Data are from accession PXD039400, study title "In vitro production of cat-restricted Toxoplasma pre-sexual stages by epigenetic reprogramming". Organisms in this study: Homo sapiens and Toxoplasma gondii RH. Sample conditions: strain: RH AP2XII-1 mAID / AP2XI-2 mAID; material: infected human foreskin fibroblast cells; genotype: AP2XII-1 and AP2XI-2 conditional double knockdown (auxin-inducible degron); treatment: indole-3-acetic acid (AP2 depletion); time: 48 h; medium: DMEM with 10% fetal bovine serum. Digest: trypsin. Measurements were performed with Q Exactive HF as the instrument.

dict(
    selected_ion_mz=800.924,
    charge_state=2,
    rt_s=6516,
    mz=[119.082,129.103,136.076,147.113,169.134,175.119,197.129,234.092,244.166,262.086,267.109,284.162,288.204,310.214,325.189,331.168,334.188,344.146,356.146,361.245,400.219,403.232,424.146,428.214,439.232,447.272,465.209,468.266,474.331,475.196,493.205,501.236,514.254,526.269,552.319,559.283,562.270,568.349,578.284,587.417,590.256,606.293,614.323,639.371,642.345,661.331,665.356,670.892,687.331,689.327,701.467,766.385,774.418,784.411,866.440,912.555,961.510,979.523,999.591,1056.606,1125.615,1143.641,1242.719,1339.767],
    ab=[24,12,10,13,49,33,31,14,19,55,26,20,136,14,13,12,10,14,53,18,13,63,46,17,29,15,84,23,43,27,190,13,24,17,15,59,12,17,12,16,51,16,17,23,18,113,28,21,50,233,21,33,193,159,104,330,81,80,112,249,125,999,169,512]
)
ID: TC(cam)PVSGSPNNLLTLK (prob. 99%)
Mods: carbamidomethylation on C2 | Formula: C68H117N19O23S | Calculated mass: 1599.8290 Da | Matched intensity: 54% | From protein: Transmembrane protein (BN1205_073300, A0A125YW27) | Position in protein: 291-305 | Order not fixed by the main ion series: T1-C2, P8-N9, T13-L14
Identified fragments:
129.103 → y1-18
147.113 → y1
169.134 → int. PV-28
197.129 → int. PV
234.092 → a2
262.086 → b2
284.162 → int. PVS
361.245 → y3
428.214 → int. PVSGS
439.232 → int. PNNL
474.331 → y4
552.319 → int. PNNLL
587.417 → y5
701.467 → y6
912.555 → y8
999.591 → y9
1056.606 → y10
1143.641 → y11
1242.719 → y12
1339.767 → y13